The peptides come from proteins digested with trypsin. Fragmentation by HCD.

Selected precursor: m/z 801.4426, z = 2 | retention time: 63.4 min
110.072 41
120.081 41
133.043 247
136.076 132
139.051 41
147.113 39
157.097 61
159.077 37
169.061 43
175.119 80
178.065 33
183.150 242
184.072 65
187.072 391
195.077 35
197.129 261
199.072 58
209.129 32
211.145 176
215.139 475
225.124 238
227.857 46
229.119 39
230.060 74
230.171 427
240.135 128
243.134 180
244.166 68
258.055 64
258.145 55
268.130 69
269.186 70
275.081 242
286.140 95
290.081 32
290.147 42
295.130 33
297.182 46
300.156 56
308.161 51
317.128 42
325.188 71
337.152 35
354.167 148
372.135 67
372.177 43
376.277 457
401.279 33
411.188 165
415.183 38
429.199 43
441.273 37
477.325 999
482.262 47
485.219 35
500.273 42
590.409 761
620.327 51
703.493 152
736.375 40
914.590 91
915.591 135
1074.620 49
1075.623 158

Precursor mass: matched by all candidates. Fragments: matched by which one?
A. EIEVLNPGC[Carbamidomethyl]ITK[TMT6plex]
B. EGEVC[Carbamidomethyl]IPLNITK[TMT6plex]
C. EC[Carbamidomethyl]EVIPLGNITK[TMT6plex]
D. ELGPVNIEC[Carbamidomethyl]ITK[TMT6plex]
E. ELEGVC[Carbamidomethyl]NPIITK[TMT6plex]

E; ELEGVC[Carbamidomethyl]NPIITK[TMT6plex]. Compare the matched b and y ions: 5 for A, 6 for B, 4 for C, 5 for D and 9 for E.

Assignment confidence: 99%
Marked peaks: imm. C(cam) 133.043 | int GV 157.097 | int EG-CO 159.077 | int EG-H2O 169.061 | int PI-CO 183.150 | int EG 187.072 | int PI 211.145 | a_2 215.139 | b_2-H2O 225.124 | intact tag 230.171 | b_2 243.134 | int EGV-H2O 268.130 | int C[Carbamidomethyl]N 275.081 | int EGV 286.140 | int LEG 300.156 | int GVC[Carbamidomethyl] 317.128 | int NPI 325.188 | b_3-H2O 354.167 | int C[Carbamidomethyl]NP 372.135 | b_3 372.177 | y_1 376.277 | b_4-H2O 411.188 | b_4 429.199 | y_2 477.325 | int C[Carbamidomethyl]NPI 485.219 | y_3 590.409 | y_4 703.493 | y_6 914.590 | y_7 1074.620